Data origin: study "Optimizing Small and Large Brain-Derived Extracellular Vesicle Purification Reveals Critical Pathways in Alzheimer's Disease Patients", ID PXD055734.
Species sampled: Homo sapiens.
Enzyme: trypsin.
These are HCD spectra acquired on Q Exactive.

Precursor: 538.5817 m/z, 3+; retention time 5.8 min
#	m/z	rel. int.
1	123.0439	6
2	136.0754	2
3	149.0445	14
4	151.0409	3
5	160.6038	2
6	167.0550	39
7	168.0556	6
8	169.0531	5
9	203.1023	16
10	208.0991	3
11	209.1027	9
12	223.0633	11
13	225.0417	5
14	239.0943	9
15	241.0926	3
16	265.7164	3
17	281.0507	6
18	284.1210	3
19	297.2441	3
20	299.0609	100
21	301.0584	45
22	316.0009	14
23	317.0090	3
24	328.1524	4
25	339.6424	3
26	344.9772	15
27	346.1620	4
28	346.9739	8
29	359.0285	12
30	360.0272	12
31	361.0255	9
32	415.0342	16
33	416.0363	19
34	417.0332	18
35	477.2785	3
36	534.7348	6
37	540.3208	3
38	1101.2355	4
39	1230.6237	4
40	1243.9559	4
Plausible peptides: {"AHHPTSQHGDLETPS": "80%", "none of these": "20%"}
Precursor neutral mass: 1612.723 Da
Matched peaks: {"203.1023": "y2", "209.1027": "b2", "346.1620": "b3", "534.7348": "b10^2", "328.1524": "b3-18"}